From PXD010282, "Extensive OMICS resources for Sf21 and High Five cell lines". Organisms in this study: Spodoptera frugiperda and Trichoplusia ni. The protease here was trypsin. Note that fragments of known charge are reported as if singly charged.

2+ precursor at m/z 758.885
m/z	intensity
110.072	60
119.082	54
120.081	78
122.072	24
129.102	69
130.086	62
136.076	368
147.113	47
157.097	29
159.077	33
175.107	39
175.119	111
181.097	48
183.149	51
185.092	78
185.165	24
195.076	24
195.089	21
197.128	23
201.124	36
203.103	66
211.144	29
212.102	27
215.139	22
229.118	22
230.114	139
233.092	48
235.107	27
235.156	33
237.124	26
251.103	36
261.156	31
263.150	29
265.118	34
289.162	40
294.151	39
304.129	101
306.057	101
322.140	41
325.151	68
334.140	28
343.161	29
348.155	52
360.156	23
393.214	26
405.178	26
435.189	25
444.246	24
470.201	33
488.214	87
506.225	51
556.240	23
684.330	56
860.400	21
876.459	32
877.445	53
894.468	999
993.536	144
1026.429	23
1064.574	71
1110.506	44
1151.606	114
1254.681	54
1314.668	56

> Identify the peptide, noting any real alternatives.
- TTYSAVPISSSTFR, probability 99%

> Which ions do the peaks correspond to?
894.468 -> y8 | 136.076 -> immonium Y | 993.536 -> y9 | 1151.606 -> y11 | 175.119 -> y1 | 304.129 -> internal YSA-H2O | 120.081 -> immonium F | 185.092 -> b2-H2O | 1064.574 -> y10 | 203.103 -> b2 | 684.330 -> y6 | 1314.668 -> y12 | 877.445 -> y8-NH3 | 348.155 -> b3-H2O | 506.225 -> b5-H2O | 183.149 -> internal PI-CO | 233.092 -> internal YS-H2O | 322.140 -> internal YSA | 175.107 -> a2 | 201.124 -> internal IS | 251.103 -> internal YS | 265.118 -> internal TY | 159.077 -> internal SA | 876.459 -> y8-H2O | 211.144 -> internal PI | 237.124 -> internal TY-CO | 435.189 -> b4-H2O | 197.128 -> internal VP

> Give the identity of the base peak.
m/z 894.468, ion y8, the last 8 residues (PISSSTFR), charge 1+.

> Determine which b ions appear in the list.
b2.

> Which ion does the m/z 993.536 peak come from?
The ion y9 accounts for m/z 993.536: the last 9 residues (VPISSSTFR), charge 1+.